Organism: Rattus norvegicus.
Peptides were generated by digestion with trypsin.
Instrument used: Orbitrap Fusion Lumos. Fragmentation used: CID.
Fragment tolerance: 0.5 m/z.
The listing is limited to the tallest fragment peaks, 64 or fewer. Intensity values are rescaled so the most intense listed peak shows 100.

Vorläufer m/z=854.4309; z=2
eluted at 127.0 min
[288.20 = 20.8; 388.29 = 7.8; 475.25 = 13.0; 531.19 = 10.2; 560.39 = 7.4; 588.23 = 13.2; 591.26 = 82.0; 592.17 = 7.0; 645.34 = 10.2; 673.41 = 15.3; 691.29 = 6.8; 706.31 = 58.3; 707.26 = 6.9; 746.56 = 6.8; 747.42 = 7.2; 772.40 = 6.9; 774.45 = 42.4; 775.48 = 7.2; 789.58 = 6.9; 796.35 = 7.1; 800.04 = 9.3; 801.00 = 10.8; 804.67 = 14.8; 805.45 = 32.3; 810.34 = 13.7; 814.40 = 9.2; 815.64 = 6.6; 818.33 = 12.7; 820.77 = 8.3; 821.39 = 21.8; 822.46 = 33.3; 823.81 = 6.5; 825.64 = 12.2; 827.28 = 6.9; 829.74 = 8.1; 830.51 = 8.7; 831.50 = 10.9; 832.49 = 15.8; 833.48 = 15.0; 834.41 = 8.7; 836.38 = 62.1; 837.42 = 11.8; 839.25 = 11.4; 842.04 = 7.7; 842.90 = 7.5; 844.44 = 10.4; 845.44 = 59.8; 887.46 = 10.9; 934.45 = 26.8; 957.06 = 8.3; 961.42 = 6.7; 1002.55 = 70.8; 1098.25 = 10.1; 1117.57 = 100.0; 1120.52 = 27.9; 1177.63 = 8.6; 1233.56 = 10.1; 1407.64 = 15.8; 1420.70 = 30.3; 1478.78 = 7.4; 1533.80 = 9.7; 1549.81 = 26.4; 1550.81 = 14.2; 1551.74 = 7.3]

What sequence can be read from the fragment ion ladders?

Precursor record: m/z 854.4309 | charge 2+ | neutral mass 1706.847 Da.

Stepping through the y ions from the C-terminus, beginning from water plus a proton (19.018):
y2 288.20: +269.18 = a gap that may be L/I + R (this step gives no order)
y(n) 591.26: +303.06 = a gap that may be F + R, or M(+15.99) + R (this step gives no order)
y(n) 706.31: +115.05 = D
y(n) 821.39: +115.08 = D
y(n) 934.45: +113.06 = L/I
y(n) 1120.52: +186.07 = a gap that may be W, or A + D, or E + G, or S + V (this step gives no order)
y(n) 1233.56: +113.04 = L/I
y(n) 1407.64: +174.08 = perhaps S + S
Whole peptide (MH+) minus the last y ion: 300.21 = A with the terminal +229.16

b series | from N-terminus | start H+ (1.007):
b2 388.29: +387.28 = a gap that may be A + S, or G + T, after taking off the terminal +229.16 (this step gives no order)
b3 475.25: +86.96 = S
b4 588.23: +112.98 = L/I
b5 645.34: +57.11 = G
b6 774.45: +129.11 = E
b7 887.46: +113.01 = L/I
b8 1002.55: +115.09 = D
b9 1117.57: +115.02 = D
b(n) 1420.70: +303.13 = a gap that may be F + R, or M(+15.99) + R (this step gives no order)
b(n) 1533.80: +113.10 = L/I
The whole peptide (MH+ - H2O) lies 156.04 above the last b ion, matching R

Joining the ladders at b 388.29 and y 1407.64: 87.07 = S

That gives [TMT6plex]-ASSLGELDD[303.13]LR; these steps do not settle the rest. L is written for L/I.

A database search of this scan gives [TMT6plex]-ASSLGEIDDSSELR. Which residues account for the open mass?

SSE accounts for the 303.13 gap (calc. 303.107).
Its calculated mass is 1706.853 Da, and the precursor gives 1706.847.

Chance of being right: 0.99
Assigned peaks: [(288.20, "y2"), (388.29, "b2"), (475.25, "b3"), (560.39, "a4"), (588.23, "b4"), (591.26, "y5"), (592.17, "y5 isotope"), (645.34, "b5"), (706.31, "y6"), (707.26, "y6 isotope"), (746.56, "a6"), (774.45, "b6"), (775.48, "b6 isotope"), (821.39, "y7"), (845.44, "prec-H2O++"), (887.46, "b7"), (934.45, "y8"), (1002.55, "b8"), (1117.57, "b9"), (1120.52, "y10"), (1233.56, "y11"), (1407.64, "y13"), (1420.70, "b12"), (1533.80, "b13")]